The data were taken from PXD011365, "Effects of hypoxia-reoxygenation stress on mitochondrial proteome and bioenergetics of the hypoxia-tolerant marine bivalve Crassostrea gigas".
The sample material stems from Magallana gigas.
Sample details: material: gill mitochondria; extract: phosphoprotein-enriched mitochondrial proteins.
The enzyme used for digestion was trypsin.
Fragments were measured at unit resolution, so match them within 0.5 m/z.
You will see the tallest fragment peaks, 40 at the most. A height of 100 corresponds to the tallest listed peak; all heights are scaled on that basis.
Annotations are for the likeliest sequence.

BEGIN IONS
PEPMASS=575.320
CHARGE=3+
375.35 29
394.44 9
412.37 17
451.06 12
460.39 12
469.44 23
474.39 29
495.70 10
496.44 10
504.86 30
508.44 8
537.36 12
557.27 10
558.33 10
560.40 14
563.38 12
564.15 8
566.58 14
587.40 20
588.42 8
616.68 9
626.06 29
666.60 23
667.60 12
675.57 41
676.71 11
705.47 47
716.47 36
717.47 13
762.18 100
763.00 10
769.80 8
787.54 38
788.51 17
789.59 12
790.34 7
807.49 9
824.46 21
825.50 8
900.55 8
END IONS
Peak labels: 375.35 (y3 +DIK), 474.39 (y4 +V), 587.40 (y5 +I), 716.47 (y6 +E), 787.54 (y7 +A), 394.44 (y7 2+), 900.55 (y8 +L), 451.06 (y8 2+), 762.18 (y14 2+), 412.37 (b4), 824.46 (b8), 469.44 (b9 2+ +L), 504.86 (b10 2+ +A), 626.06 (b12 2+ +EI), 675.57 (b13 2+ +V), 460.39 (b9-H2O 2+), 560.40 (b11-H2O 2+), 666.60 (b13-H2O 2+), 588.42 (y5 iso1), 717.47 (y6 iso1), 788.51 (y7 iso1), 825.50 (b8 iso1)
Best hit: NSPISPDILAEIVDIK
Chance of being right: 0.99
Modifications: none | Chemical formula: C77H130N18O26 | Calculated mass: 1722.9404 Da | Share of listed intensity explained: 71% | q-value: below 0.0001 | Order not shown by the fragments: N1-S2, P3-I4, S5-I8, D14-K16